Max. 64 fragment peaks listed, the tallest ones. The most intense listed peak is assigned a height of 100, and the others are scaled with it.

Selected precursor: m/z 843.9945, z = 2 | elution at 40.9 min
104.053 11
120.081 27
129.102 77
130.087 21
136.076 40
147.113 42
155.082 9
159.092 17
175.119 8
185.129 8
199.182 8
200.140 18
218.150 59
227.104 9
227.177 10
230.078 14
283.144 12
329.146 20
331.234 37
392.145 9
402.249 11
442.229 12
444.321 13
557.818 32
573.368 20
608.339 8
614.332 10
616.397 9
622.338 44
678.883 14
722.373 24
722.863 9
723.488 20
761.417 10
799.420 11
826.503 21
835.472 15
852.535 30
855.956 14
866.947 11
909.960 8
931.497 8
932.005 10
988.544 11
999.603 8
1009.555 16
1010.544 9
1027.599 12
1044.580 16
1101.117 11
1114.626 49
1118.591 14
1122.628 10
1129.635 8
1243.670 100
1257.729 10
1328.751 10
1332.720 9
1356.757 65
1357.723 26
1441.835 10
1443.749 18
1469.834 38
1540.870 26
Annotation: y1 (147.11), y2 (218.15), y3 (331.23), y4 (444.32), y5 (573.37), b2 (227.18), b6 (723.49), b7 (852.54), b8 (999.60), b9 (1114.63), b9 2+ (557.82), b10 (1243.67), b10 2+ (622.34), b11 (1356.76), b11 2+ (678.88), b12 (1469.83), b13 (1540.87), y1-H2O (129.10), y1-NH3 (130.09), y2-H2O (200.14), a2 (199.18), a11 (1328.75), a12 (1441.84), int. LA (185.13), int. EFD (392.15), F immonium (120.08)
Best candidate: IIRNLLEFDEILAK (99%)
Modifications: none
Error: +1.7 ppm
Source protein: CBS domain containing protein (Celly_1565, F0R9Q7)

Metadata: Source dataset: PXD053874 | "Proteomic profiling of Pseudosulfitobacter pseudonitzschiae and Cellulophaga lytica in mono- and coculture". Organisms in this study: Cellulophaga lytica and Pseudosulfitobacter pseudonitzschiae. Sample conditions: material: cells from agar colonies; medium: RMAR agar (1.2% agar). Cleavage enzyme: trypsin. Instrument: Orbitrap Exploris 480 (fragmentation by HCD).